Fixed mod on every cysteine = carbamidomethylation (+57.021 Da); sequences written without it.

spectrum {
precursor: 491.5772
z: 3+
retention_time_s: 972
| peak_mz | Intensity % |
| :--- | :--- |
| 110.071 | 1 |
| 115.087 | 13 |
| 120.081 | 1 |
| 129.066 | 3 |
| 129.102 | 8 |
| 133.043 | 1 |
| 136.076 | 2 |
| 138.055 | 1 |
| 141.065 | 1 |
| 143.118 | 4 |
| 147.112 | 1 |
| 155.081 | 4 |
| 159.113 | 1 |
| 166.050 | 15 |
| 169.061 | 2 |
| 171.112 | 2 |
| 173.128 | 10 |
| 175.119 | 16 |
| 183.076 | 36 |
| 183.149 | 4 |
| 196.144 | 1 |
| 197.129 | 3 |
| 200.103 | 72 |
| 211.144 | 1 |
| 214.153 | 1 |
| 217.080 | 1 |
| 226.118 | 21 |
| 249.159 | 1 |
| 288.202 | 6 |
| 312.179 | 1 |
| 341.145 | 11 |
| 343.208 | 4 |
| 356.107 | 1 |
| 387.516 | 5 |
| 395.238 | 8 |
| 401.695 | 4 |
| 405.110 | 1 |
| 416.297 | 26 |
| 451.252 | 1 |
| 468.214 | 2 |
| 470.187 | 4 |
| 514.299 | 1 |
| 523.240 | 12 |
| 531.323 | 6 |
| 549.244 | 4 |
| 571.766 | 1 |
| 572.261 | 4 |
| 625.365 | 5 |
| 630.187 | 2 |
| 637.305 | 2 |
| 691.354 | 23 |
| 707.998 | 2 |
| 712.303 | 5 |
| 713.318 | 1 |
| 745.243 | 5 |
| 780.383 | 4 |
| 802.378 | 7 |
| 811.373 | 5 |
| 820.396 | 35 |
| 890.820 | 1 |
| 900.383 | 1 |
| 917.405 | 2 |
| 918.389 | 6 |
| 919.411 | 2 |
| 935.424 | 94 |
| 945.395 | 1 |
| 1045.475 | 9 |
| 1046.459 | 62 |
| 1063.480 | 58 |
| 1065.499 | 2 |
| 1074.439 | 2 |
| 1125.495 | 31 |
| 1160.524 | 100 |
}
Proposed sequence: AQLPQDECDKLR
Confidence: very high, 99%
Modified residues: only the fixed ones | Formula: C60H101N19O22S | Calculated monoisotopic mass: 1471.7089 Da | Protein match: Heat shock protein cognate 5 (408605, A0A7M6ULL9) | Observed mass: 1471.710 Da
Interpreted peaks: 175.119 (y1), 288.202 (y2), 416.297 (y3), 531.323 (y4), 691.354 (y5), 820.396 (y6), 935.424 (y7), 468.214 (y7++), 1063.480 (y8), 1160.524 (y9), 387.516 (y9+++), 637.305 (y10++), 200.103 (b2), 514.299 (y4-NH3), 802.378 (y6-H2O), 401.695 (y6-H2O++), 917.405 (y7-H2O), 918.389 (y7-NH3), 1045.475 (y8-H2O), 1046.459 (y8-NH3), 523.240 (y8-H2O++), 571.766 (y9-H2O++), 572.261 (y9-NH3++), 183.076 (b2-NH3), 183.149 (int. LP-CO), 211.144 (int. LP), 226.118 (int. PQ), 341.145 (int. PQD), 470.187 (int. PQDE), 745.243 (int. PQDECD), 133.043 (imm. C(cam))

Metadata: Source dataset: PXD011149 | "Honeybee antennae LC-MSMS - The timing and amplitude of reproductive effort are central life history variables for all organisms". Sample species: Apis mellifera. Proteins were subjected to digestion with trypsin. Acquisition instrument: Q Exactive.